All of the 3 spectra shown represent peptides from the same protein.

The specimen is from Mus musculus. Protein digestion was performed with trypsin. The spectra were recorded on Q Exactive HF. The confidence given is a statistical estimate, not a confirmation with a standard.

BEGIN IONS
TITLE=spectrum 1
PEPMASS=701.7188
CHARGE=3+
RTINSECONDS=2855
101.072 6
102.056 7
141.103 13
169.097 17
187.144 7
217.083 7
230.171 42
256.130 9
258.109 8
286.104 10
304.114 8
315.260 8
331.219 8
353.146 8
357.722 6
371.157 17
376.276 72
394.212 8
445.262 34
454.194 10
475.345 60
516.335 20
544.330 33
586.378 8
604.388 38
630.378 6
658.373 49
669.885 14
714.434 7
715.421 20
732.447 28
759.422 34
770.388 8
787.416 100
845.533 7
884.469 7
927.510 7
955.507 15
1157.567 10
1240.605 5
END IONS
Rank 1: [TMT6plex]-TNVNEPASDTLQEVK[TMT6plex] (confidence 99%)
Explained peaks: {"imm. Q": 101.072, "imm. E": 102.056, "internal PA-CO": 141.103, "internal PA": 169.097, "internal DT": 217.083, "whole tag": 230.171, "internal PAS": 256.130, "internal QE": 258.109, "internal SDT-H2O": 286.104, "internal SDT": 304.114, "b1": 331.219, "y4-H2O^2+": 357.722, "internal PASD": 371.157, "y1": 376.276, "b2": 445.262, "y2": 475.345, "a3": 516.335, "b3": 544.330, "y3-H2O": 586.378, "y3": 604.388, "a4": 630.378, "b4": 658.373, "y4-H2O": 714.434, "y4-NH3": 715.421, "y4": 732.447, "a5": 759.422, "b5-NH3": 770.388, "b5": 787.416, "y5": 845.533, "b6": 884.469, "a7": 927.510, "b7": 955.507, "b9": 1157.567, "b10-H2O": 1240.605}

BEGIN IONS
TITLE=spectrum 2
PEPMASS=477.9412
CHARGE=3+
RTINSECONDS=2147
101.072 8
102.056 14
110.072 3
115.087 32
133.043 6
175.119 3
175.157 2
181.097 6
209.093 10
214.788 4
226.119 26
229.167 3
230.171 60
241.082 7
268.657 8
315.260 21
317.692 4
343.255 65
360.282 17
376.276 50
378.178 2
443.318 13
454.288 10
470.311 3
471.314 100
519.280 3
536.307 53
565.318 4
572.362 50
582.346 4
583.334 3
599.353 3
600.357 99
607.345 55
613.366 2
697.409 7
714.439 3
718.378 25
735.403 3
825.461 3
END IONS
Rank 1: [TMT6plex]-LQEPQAC[Carbamidomethyl]K[TMT6plex] (confidence 99%)
Explained peaks: {"imm. Q": 101.072, "imm. E": 102.056, "imm. C(cam)": 133.043, "internal PQ": 226.119, "whole tag": 230.171, "y2^2+": 268.657, "a1": 315.260, "b1": 343.255, "y1": 376.276, "a2": 443.318, "b2-NH3": 454.288, "b2": 471.314, "y2-NH3": 519.280, "y2": 536.307, "a3": 572.362, "b3-H2O": 582.346, "b3-NH3": 583.334, "b3": 600.357, "y3": 607.345, "b4": 697.409, "y4-NH3": 718.378, "y4": 735.403, "b5": 825.461}

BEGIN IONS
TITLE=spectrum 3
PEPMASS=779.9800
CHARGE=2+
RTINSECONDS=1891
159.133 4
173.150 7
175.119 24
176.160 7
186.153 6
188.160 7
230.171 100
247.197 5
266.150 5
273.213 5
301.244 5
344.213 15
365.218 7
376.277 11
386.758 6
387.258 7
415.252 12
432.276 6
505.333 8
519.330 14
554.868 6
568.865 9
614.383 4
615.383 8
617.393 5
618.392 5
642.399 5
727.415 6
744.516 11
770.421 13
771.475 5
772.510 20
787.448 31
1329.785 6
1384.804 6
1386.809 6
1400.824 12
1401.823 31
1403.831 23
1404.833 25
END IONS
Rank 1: [TMT6plex]-NAK[TMT6plex]PPAVFTR (confidence 99%)
Explained peaks: {"y1": 175.119, "whole tag": 230.171, "internal PPA": 266.150, "b1": 344.213, "internal PPAV": 365.218, "a2": 387.258, "b2": 415.252, "b6^2+": 519.330, "b7^2+": 568.865, "b8^2+": 642.399, "a3": 744.516, "y7-NH3": 770.421, "b3": 772.510, "y7": 787.448}

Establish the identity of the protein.
Chymase (Cma1, P21844).

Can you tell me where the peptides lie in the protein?
TNVNEPASDTLQEVK (152-166), LQEPQACK (169-176), NAKPPAVFTR (223-232).

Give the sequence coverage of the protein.
The covered part amounts to 33 of 247 residues (13%).